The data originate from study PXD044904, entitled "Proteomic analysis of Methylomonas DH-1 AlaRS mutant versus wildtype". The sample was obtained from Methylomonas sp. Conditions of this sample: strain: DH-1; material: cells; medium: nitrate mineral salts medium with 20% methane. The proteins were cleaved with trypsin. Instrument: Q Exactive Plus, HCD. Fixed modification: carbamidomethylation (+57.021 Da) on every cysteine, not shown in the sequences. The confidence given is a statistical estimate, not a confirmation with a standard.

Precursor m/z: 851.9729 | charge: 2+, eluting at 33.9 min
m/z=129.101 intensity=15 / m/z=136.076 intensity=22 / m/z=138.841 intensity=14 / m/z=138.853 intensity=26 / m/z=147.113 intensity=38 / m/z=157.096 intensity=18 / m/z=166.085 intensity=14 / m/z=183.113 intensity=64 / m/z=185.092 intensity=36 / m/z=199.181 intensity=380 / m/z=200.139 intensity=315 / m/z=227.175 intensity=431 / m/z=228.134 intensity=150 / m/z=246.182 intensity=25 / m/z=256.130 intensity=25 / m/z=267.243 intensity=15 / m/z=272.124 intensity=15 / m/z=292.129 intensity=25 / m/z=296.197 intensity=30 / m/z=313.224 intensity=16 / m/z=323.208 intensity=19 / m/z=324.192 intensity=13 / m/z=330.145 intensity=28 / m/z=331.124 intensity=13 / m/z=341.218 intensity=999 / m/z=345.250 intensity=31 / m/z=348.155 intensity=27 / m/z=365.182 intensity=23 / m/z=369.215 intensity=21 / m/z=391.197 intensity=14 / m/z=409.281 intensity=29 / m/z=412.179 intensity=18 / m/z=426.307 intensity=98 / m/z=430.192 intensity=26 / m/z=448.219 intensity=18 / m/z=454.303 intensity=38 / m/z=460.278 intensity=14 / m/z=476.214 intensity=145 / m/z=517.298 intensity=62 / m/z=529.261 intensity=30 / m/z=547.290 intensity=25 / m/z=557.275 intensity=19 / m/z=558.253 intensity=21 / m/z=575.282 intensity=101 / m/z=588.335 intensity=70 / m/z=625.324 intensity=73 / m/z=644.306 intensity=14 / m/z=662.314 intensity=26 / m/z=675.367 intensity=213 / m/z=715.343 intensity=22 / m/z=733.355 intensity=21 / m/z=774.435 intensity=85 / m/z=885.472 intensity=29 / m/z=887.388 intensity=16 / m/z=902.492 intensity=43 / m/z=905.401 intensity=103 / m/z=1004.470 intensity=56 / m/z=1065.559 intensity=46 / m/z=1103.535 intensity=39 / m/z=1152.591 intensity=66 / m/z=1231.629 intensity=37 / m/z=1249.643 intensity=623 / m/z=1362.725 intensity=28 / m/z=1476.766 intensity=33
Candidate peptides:
1. LINIPSYQVSAGDVVK | 0.99
Chemical formula: C77H127N19O24
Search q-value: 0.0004
From protein: Small ribosomal subunit protein uS4 (rpsD, A0A177N3G7)
Observed mass: 1701.931 Da
Fragment ions: 147.113 [y1] | 246.182 [y2] | 345.250 [y3] | 460.278 [y4] | 517.298 [y5] | 588.335 [y6] | 675.367 [y7] | 774.435 [y8] | 902.492 [y9] | 1065.559 [y10] | 1152.591 [y11] | 1249.643 [y12] | 625.324 [y12++] | 1362.725 [y13] | 1476.766 [y14] | 227.175 [b2] | 341.218 [b3] | 454.303 [b4] | 129.101 [y1-H2O] | 885.472 [y9-NH3] | 1231.629 [y12-H2O] | 323.208 [b3-H2O] | 324.192 [b3-NH3] | 199.181 [a2] | 313.224 [a3] | 426.307 [a4] | 157.096 [internal PS-CO] | 185.092 [internal PS] | 200.139 [internal IN-CO] | 228.134 [internal IN] | 272.124 [internal GDV] | 292.129 [internal YQ] | 330.145 [internal PSY-H2O] | 331.124 [internal SAGD] | 348.155 [internal PSY] | 391.197 [internal YQV] | 476.214 [internal PSYQ] | 575.282 [internal PSYQV] | 662.314 [internal PSYQVS] | 136.076 [immonium Y]